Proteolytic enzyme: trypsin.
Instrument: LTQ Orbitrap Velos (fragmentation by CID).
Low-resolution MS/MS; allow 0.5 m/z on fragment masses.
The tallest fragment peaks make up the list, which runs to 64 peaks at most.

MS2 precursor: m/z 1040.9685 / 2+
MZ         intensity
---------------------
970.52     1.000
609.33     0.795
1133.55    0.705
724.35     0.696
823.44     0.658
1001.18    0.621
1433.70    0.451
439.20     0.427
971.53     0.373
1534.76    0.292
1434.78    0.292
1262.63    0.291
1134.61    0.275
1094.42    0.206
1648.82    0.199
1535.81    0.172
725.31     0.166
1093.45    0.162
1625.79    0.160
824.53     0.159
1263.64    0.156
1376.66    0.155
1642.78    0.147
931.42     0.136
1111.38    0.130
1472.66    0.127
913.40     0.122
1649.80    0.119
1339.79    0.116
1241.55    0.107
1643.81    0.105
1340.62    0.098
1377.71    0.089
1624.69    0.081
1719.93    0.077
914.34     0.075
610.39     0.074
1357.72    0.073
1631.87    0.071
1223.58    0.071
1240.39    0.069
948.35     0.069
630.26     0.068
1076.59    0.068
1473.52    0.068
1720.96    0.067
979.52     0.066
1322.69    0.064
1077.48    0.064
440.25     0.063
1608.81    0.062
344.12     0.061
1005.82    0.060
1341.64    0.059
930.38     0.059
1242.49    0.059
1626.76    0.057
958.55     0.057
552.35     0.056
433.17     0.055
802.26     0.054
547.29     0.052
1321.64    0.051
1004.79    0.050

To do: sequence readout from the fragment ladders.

Neutral precursor mass: 2079.922 Da, from m/z 1040.9685 at charge 2+.

y series (read from the C-terminus; start 19.018, water plus a proton):
y? 439.20: +420.18 = residues left unassigned
y? 552.35: +113.15 = L/I
y? 609.33: +56.98 = G
y? 724.35: +115.02 = D
y? 823.44: +99.09 = V
y? 970.52: +147.08 = F
y? 1133.55: +163.03 = Y
y? 1262.63: +129.08 = E
y? 1376.66: +114.03 = N
y? 1433.70: +57.04 = G
y? 1534.76: +101.06 = T
y? 1648.82: +114.06 = N
y? 1719.93: +71.11 = A
Delta mass, final y ion to intact peptide (MH+): 361.00 = residues left unassigned

Start at 1.007 (a proton) and follow the b series from the N-terminus:
b? 433.17: +432.16 = residues left unassigned
b? 547.29: +114.12 = N
b? 948.35: +401.06 = residues left unassigned
b? 1111.38: +163.03 = Y
b? 1357.72: +246.34 = a mass that would fit D + M, or F + V, or M(+15.99) + V
b? 1472.66: +114.94 = D
b? 1642.78: +170.12 = a mass that would fit A + V, or G + L/I
Delta mass, final b ion to full peptide (MH+ minus water): 420.14 = residues left unassigned

What the steps support is (361.00 Da)ANTGNEYFVDGL(420.18 Da); they leave the rest open. Each L may be isoleucine.

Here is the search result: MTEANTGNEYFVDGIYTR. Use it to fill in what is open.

The gap of 361.00 is MTE, calculated 361.131.
The gap of 420.18 is YTR, calculated 420.212.
Its calculated mass is 2079.921 Da, and the precursor gives 2079.922.

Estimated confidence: 99%
What each peak is:
970.52 → y8
609.33 → y5
1133.55 → y9
724.35 → y6
823.44 → y7
1433.70 → y12
439.20 → y3
971.53 → y8+i
1534.76 → y13
1434.78 → y12+i
1262.63 → y10
1134.61 → y9+i
1094.42 → b10-17
1648.82 → y14
1535.81 → y13+i
725.31 → y6+i
1093.45 → b10-18
1625.79 → b15-17
824.53 → y7+i
1263.64 → y10+i
1376.66 → y11
1642.78 → b15
931.42 → b9-17
1111.38 → b10
1472.66 → b13
1649.80 → y14+i
1241.55 → b11-17
1643.81 → b15+i
1377.71 → y11+i
1624.69 → b15-18
1719.93 → y15
610.39 → y5+i
1357.72 → b12
1631.87 → y14-17
1240.39 → b11-18
948.35 → b9
630.26 → b6-18
1473.52 → b13+i
1720.96 → y15+i
440.25 → y3+i
344.12 → b3-18
930.38 → b9-18
1242.49 → b11-17+i
1626.76 → b15-17+i
552.35 → y4
433.17 → b4
802.26 → b8-17
547.29 → b5